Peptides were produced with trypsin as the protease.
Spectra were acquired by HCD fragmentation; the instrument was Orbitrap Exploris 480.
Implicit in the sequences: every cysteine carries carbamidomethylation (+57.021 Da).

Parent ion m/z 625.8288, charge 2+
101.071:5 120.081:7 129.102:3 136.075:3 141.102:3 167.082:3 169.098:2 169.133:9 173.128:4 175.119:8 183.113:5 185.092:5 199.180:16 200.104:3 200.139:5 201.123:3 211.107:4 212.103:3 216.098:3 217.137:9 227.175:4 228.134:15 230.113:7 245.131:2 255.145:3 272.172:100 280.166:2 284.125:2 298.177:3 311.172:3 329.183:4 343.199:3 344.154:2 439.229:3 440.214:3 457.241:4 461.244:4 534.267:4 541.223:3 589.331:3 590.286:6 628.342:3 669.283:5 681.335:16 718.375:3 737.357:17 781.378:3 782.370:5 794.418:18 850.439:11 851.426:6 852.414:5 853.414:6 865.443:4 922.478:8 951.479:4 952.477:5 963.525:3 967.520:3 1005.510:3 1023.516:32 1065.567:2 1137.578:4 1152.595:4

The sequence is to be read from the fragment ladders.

The uncharged mass of the precursor at m/z 625.8288 (2+) is 1249.643 Da.

We read the y series from the C-terminus, starting from water plus a proton (19.018):
y1 175.119: +156.101 = R
y2 272.172: +97.053 = P
y4 534.267: +262.095 = a gap consistent with D + F, or M + M
y5 681.335: +147.068 = F
y6 794.418: +113.083 = L/I
y7 922.478: +128.060 = Q
y8 1023.516: +101.038 = T
y9 1137.578: +114.062 = N
How far from the last y ion to MH+? 113.07 = L/I

The b ions, taken from the N-terminus, build up from a proton (1.007):
b2 228.134: +227.127 = a gap consistent with A + R, or L/I + N, or Q + V
b3 329.183: +101.049 = T
b4 457.241: +128.058 = Q

Reading, N- to C-terminus: LNTQLF[262.095]PR (unresolved stretches are given as masses). Mass does not tell L from I, so L stands for either.

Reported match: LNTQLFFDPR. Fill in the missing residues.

262.095: FD, 262.095 by calculation
Peptide mass: 1249.646 Da (calculated).

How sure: 90%
Also possible: LNTQIFFDPR [10%]
Annotation under the best match: Imm-Q at 101.071, Imm-F at 120.081, y1 at 175.119, a2 at 200.139, b2-17 at 211.107, internal-TQ-18 at 212.103, internal-NT at 216.098, b2 at 228.134, internal-TQ at 230.113, y2-17 at 255.145, y2 at 272.172, b3-18 at 311.172, b3 at 329.183, internal-TQL at 343.199, internal-NTQ at 344.154, b4-18 at 439.229, b4-17 at 440.214, b4 at 457.241, y4 at 534.267, y5 at 681.335, y6 at 794.418, y7 at 922.478, y8-18 at 1005.510, y8 at 1023.516, y9 at 1137.578
Likely co-fragmented peptide: LMPADEQQLLFENTAR (3+, m/z 625.98): b2 at 245.131, y4 at 461.244, y5 at 590.286, y6 at 737.357, y7 at 850.439, y8 at 963.525